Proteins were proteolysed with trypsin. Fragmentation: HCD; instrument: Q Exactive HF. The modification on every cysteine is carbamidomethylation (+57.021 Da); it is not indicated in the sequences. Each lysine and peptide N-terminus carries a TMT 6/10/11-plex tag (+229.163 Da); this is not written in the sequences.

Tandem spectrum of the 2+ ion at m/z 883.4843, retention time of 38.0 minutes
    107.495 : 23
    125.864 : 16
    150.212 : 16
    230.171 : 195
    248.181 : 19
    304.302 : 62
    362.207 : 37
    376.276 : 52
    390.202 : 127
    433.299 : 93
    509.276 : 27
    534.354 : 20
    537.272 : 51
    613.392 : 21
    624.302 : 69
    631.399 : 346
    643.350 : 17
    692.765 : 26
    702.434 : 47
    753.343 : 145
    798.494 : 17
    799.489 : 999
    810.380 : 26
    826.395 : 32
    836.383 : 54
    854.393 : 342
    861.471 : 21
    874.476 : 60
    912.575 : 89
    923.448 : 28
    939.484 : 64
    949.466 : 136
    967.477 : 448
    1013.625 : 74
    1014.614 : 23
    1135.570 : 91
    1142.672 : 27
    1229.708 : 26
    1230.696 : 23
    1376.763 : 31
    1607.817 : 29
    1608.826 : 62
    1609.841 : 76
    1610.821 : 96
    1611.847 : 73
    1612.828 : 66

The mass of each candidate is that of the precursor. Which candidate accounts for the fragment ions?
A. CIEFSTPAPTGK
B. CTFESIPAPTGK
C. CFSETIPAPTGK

Choose C, CFSETIPAPTGK. b and y ion matches: 10 for A, 12 for B and 17 for C.

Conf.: high
Interpreted peaks:
* 376.276 = y1
* 433.299 = y2
* 631.399 = y4
* 702.434 = y5
* 799.489 = y6
* 912.575 = y7
* 1013.625 = y8
* 1142.672 = y9
* 1229.708 = y10
* 1376.763 = y11
* 390.202 = b1
* 537.272 = b2
* 624.302 = b3
* 753.343 = b4
* 854.393 = b5
* 967.477 = b6
* 1135.570 = b8
* 613.392 = y4-H2O
* 836.383 = b5-H2O
* 949.466 = b6-H2O
* 362.207 = a1
* 509.276 = a2
* 826.395 = a5
* 939.484 = a6
* 874.476 = p-H2O²⁺
* 230.171 = whole tag